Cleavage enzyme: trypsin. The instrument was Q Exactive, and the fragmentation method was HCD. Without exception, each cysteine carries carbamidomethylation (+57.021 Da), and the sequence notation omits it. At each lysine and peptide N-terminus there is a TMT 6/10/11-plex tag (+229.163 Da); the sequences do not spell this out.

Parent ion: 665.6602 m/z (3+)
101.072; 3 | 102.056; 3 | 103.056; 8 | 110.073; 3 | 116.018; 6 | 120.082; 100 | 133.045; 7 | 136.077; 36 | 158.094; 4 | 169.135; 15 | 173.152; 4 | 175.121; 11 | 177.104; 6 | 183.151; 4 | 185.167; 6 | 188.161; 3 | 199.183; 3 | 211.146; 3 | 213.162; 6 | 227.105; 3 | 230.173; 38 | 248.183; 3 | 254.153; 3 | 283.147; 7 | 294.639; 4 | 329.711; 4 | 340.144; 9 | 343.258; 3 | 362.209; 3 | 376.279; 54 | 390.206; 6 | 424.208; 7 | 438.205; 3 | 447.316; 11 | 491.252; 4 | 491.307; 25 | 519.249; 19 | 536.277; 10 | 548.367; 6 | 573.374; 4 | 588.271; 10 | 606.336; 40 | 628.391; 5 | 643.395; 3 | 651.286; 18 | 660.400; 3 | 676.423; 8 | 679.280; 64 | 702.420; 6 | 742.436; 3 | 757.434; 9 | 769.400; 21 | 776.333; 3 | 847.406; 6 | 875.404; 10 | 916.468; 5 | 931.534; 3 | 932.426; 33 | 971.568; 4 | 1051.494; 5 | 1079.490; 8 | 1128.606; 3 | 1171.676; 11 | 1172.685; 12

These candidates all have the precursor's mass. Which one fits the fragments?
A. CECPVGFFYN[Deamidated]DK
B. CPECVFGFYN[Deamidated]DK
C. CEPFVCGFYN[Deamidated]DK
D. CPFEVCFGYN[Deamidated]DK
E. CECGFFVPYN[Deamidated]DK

A, i.e. CECPVGFFYN[Deamidated]DK. Ion matches (b and y): 12 for A, 9 for B, 8 for C, 5 for D and 7 for E.

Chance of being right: 99%
Assignments:
102.06	Imm-E
120.08	Imm-F
133.05	Imm-C(cam)
136.08	Imm-Y
230.17	cleaved tag
254.15	int. PVG
362.21	a1
376.28	y1
390.21	b1
491.25	a2
491.31	y2
519.25	b2
606.34	y3
651.29	a3
679.28	b3
769.40	y4
776.33	b4
847.41	a5
875.40	b5
916.47	y5
932.43	b6
1051.49	a7
1079.49	b7